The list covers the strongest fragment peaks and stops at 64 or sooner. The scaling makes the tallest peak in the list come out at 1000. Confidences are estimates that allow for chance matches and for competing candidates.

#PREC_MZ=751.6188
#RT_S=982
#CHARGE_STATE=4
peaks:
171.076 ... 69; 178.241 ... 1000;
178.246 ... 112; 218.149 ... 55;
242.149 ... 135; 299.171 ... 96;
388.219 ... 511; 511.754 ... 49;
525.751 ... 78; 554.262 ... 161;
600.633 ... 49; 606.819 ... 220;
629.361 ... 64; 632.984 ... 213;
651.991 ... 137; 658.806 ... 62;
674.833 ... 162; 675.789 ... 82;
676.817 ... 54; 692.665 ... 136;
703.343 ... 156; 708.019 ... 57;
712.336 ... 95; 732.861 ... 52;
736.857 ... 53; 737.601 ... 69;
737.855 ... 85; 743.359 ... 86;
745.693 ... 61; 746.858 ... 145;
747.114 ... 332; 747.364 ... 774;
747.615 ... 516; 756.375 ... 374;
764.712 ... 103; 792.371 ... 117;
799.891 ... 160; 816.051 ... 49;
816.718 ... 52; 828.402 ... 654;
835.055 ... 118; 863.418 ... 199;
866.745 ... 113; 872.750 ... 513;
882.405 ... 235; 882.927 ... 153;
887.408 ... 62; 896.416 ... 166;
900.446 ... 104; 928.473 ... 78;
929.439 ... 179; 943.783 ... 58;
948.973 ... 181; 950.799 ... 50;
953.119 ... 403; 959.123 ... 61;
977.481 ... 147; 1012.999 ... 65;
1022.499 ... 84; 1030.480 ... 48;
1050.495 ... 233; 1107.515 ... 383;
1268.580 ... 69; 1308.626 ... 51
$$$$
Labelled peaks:
218.149: y2+
388.219: y4+
629.361: y7+
928.473: y10+
606.819: y13++
756.375: y16++
799.891: y17++
828.402: y18++
948.973: y20++
632.984: y20+++
977.481: y21++
651.991: y21+++
1012.999: y22++
708.019: y23+++
764.712: y25+++
712.336: b8+
882.405: b10+
1050.495: b12+
525.751: b12++
1107.515: b13+
554.262: b13++
674.833: b15++
703.343: b16++
746.858: b17++
896.416: b20++
692.665: b23+++
792.371: b26+++
816.051: b27+++
835.055: b28+++
1308.626: b29++
872.750: b29+++
929.439: b31+++
953.119: b32+++
737.855: b17-H2O++
887.408: b20-H2O++
1022.499: a12+
747.114: prec-H2O++++
747.364: prec-NH3++++
171.076: int. P[Oxidation]G
242.149: int. P[Oxidation]K
299.171: int. GP[Oxidation]K
747.615: prec-NH3++++ isotope
Likeliest peptide: GPAGERGSP[Oxidation]GPAGP[Oxidation]KGSP[Oxidation]GEAGRP[Oxidation]GEAGLP[Oxidation]GAK, 0.70
Precursor neutral mass: 3002.446 Da

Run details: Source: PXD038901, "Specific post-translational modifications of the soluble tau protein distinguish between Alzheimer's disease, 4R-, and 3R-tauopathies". Sample species: Homo sapiens. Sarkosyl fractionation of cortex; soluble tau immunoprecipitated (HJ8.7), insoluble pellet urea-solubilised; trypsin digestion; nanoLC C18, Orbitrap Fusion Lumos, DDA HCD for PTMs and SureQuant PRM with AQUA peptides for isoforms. The sample: material: post mortem brain cortex. The sample was digested using trypsin. Acquired on Orbitrap Fusion Lumos with HCD.